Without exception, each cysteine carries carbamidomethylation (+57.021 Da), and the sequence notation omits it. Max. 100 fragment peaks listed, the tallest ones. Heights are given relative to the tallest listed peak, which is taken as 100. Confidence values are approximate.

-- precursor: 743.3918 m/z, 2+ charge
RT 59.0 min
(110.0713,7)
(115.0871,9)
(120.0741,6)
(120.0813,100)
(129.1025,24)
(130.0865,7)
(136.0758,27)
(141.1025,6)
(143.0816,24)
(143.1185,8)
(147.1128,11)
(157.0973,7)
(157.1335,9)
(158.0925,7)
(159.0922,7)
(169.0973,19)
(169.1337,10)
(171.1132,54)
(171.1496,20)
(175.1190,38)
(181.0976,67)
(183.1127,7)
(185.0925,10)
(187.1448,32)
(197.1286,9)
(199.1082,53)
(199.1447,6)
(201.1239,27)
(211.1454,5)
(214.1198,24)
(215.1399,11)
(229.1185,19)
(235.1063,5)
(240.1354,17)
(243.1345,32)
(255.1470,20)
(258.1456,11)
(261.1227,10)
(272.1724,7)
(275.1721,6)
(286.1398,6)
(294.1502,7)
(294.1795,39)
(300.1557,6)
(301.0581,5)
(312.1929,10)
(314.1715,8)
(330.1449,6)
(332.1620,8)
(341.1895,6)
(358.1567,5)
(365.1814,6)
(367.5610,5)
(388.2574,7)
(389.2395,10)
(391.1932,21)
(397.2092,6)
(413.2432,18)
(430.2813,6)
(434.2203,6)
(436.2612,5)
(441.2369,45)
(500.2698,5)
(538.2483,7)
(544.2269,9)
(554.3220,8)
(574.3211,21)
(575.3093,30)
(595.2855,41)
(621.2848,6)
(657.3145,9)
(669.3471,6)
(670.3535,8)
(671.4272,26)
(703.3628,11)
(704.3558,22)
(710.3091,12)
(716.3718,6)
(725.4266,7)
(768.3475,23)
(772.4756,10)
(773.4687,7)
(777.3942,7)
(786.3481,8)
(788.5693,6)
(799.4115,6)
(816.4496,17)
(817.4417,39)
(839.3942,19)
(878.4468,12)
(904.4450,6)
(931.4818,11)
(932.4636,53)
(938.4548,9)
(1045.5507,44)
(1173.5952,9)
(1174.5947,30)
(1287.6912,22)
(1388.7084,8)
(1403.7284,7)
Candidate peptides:
1. PTLEIDIEGELQ[Deamidated]K (0.99)
Molecular formula: C65H108N14O25
Precursor mass error: +5.4 ppm
Explained intensity: 39%
Cleavages seen: 10 of 12
Protein: Adenylosuccinate synthetase isozyme 2 (ADSS2, P30520)
Species: Homo sapiens
Stretches of unproven order: G9-E10, L11-Q12
Assignments: 129.1025 is y1-H2O, 130.0865 is y1-NH3, 147.1128 is y1, 171.1132 is a2, 181.0976 is b2-H2O, 199.1082 is b2, 258.1456 is y2-H2O, 294.1795 is b3-H2O, 300.1557 is int. IEG, 312.1929 is b3, 389.2395 is y3, 413.2432 is a4, 441.2369 is b4, 500.2698 is y4-H2O, 554.3220 is b5, 575.3093 is y5, 669.3471 is b6, 704.3558 is y6, 799.4115 is y7-H2O, 817.4417 is y7, 932.4636 is y8, 1045.5507 is y9, 1174.5947 is y10, 1287.6912 is y11, 1388.7084 is y12

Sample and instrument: Source organism: Homo sapiens. Frag. method: HCD.